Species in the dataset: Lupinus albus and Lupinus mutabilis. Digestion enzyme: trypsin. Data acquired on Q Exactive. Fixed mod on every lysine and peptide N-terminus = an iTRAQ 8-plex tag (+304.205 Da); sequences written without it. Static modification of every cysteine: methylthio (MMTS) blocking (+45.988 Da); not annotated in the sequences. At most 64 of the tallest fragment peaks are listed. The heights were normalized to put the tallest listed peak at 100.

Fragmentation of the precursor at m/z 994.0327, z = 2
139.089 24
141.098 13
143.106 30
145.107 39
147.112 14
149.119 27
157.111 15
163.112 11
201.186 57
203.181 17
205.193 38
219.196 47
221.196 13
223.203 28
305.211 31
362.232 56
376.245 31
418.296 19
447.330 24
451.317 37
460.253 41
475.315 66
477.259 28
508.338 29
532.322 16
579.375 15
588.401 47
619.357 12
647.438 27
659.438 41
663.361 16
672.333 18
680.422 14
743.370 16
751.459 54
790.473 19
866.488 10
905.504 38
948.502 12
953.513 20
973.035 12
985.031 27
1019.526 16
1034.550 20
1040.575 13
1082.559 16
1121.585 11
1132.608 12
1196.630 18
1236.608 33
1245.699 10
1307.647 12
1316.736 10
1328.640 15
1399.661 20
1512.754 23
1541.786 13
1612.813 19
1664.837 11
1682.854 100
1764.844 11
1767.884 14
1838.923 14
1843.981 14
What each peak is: 451.317 is y1 +K, 508.338 is y2 +G, 579.375 is y3 +A, 680.422 is y4 +T, 751.459 is y5 +A, 866.488 is y6 +N[Deamidated], 953.513 is y7 +S, 477.259 is y7²⁺, 1082.559 is y8 +E, 1328.640 is y10 +MD, 1399.661 is y11 +A, 1512.754 is y12 +L, 362.232 is b1 +G, 475.315 is b2 +I, 588.401 is b3 +L, 659.438 is b4 +A, 790.473 is b5 +M, 905.504 is b6 +D, 1034.550 is b7 +E, 1121.585 is b8 +S, 1236.608 is b9 +N[Deamidated], 1307.647 is b10 +A, 985.031 is precursor-H2O²⁺, 305.211 is tag ion
Rank 1: GILAMDESN[Deamidated]ATAGK [0.99]
Modifications: deamidation on N9 | Chemical formula: C70[13C]14H143N21[15N]2O29S | Precursor mass error: -2.2 ppm | Observed mass: 1986.051 Da | Order not shown by the fragments: none